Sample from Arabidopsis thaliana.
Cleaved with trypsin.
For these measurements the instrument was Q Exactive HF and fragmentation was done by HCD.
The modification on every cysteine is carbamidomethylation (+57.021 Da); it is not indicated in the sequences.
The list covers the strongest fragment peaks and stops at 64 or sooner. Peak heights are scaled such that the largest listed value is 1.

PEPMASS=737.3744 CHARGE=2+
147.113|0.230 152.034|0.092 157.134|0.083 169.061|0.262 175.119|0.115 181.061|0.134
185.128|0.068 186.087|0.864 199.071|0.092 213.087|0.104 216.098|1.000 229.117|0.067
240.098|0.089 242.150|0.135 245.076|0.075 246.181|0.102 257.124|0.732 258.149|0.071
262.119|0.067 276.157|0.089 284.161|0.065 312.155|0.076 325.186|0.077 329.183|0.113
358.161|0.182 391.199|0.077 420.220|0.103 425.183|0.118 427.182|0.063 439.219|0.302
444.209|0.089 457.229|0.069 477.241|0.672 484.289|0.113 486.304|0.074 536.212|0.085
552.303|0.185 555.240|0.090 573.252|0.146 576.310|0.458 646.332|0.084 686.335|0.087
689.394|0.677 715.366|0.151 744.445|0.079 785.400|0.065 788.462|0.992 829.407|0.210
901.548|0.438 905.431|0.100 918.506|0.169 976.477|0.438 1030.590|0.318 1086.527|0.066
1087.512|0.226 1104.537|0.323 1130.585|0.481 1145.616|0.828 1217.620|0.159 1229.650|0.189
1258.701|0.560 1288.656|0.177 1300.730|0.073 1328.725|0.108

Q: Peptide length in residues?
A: The peptide is 12 residues long.

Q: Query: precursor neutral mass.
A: The calculation (m/z − 1.00728) × 2 returns 1472.734 Da.

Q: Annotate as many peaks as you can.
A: y1+ 147.113; y2+ 276.157; y3+ 439.219; y4+ 552.303; y5+ 715.366; y6+ 829.407; y7+ 976.477; y8+ 1104.537; y9+ 1217.620; y10+ 1288.656; b2+ 186.087; b3+ 257.124; y8-H2O+ 1086.527; y8-NH3+ 1087.512; b2-NH3+ 169.061; b3-NH3+ 240.098; int(NYL) 391.199; int(FNY) 425.183

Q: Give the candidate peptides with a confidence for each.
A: GQALQFNYLYEK
Confidence: 99%

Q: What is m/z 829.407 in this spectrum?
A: The ion at m/z 829.407 is y6+, corresponding to the last 6 residues (NYLYEK), charge 1+.

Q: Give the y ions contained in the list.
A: y1, y2, y3, y4, y5, y6, y7, y8, y9 and y10.